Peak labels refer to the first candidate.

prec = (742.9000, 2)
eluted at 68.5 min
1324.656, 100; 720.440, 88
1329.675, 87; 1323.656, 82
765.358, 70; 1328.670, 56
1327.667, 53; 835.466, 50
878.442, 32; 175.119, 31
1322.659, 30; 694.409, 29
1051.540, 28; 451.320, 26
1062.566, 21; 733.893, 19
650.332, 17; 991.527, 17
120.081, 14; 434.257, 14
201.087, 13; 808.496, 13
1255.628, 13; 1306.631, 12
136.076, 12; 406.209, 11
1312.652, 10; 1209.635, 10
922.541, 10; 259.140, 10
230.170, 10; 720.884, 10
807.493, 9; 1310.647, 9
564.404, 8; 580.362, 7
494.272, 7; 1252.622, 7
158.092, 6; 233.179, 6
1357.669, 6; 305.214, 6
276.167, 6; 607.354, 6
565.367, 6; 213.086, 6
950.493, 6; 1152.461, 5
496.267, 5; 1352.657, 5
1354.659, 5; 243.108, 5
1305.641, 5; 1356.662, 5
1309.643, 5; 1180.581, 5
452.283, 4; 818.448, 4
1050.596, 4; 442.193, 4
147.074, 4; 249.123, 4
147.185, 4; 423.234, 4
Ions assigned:
120.081 → imm F
158.092 → y1-NH3
175.119 → y1
249.123 → internal-FT
259.140 → y2-NH3
276.167 → y2
305.214 → intact tag
406.209 → y3-NH3
423.234 → y3
434.257 → b1
494.272 → y4
607.354 → y5
650.332 → b3
720.440 → y6
733.893 → precursor-H2O^2+
765.358 → b4
818.448 → y7-NH3
835.466 → y7
878.442 → b5
950.493 → y8
991.527 → b6
1051.540 → y9
1062.566 → b7
1209.635 → b8
Possible sequences:
* (tmtpro)-ETDDILAFTR: very strong, 99%
Modified residues: a TMTpro tag on the N-terminus
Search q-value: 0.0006
Organism: Mus musculus
Residues the ladder does not order: none

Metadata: The sample material stems from Mus musculus. Enzyme used for proteolysis: trypsin. Precursor fragmentation: HCD.